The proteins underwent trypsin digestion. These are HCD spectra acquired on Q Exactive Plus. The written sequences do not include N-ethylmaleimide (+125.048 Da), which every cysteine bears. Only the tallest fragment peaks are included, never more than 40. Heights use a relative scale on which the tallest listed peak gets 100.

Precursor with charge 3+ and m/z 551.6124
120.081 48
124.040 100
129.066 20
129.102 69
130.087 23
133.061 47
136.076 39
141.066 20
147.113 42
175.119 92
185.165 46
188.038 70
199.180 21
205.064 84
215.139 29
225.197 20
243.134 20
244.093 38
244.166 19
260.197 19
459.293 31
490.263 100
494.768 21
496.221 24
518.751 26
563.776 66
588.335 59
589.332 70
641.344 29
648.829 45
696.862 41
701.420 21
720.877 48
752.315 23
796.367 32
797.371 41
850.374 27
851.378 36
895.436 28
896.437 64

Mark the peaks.
y1-H2O at 129.102 | y5 at 588.335 | y1 at 147.113 | y12-NH3^2 at 696.862 | b2 at 244.093 | y4 at 459.293 | y11^2 at 641.344 | y1-NH3 at 130.087 | y6 at 701.420 | y2 at 260.197

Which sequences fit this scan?
1) DQQSHLNELEAQLK	near certain, 99%